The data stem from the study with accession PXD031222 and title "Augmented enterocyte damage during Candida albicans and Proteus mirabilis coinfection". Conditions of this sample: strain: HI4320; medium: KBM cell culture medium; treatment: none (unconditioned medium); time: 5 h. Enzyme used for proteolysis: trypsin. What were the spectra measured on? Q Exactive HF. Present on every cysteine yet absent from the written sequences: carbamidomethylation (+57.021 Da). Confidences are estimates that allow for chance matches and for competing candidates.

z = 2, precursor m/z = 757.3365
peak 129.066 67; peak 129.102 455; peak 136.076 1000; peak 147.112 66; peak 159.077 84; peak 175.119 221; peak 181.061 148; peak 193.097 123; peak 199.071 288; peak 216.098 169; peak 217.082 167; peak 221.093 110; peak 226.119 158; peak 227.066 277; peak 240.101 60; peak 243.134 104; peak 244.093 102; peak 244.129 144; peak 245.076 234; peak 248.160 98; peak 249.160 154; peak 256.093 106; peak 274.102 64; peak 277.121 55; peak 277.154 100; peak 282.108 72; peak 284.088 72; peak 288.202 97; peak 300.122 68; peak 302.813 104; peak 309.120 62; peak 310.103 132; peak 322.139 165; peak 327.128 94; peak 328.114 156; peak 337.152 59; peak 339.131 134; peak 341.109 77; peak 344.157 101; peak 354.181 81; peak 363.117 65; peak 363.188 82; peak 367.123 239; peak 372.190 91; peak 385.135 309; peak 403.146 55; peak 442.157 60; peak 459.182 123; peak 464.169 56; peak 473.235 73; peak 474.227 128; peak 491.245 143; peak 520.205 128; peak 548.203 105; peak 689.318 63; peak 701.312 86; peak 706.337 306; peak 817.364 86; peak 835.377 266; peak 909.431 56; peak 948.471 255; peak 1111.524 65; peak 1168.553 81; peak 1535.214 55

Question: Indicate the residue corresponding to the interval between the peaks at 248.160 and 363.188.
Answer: The match is aspartate (D): gap 115.028, residue mass 115.027.

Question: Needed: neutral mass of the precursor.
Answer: Subtract 1.00728 from the m/z and multiply the result by 2: 1512.658 Da.

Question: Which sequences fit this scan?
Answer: EDTGYLESQQDKT
Match probability: 99%

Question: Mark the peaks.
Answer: imm. Y = 136.076, int(TG) = 159.077, int(GY-28) = 193.097, int(SQ) = 216.098, a2 = 217.082, int(GY) = 221.093, b2-18 = 227.066, int(LE) = 243.134, int(QD) = 244.093, int(DK) = 244.129, b2 = 245.076, y2 = 248.160, int(YL-28) = 249.160, int(DTG-18) = 256.093, int(DTG) = 274.102, int(YL) = 277.154, int(TGY) = 322.139, b3-18 = 328.114, int(SQQ) = 344.157, y3 = 363.188, int(QDK) = 372.190, b4-18 = 385.135, b4 = 403.146, int(SQQD) = 459.182, y4-18 = 473.235, y4 = 491.245, b5-18 = 548.203, y6-17 = 689.318, y6 = 706.337, y7-18 = 817.364, y7 = 835.377, y8 = 948.471, y9 = 1111.524, y10 = 1168.553

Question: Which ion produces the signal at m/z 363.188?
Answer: You are looking at y3 at m/z 363.188, which corresponds to the last 3 residues (DKT), charge 1+.

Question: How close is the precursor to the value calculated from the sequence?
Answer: The error is +0.3 ppm relative to the theoretical m/z of 757.3363.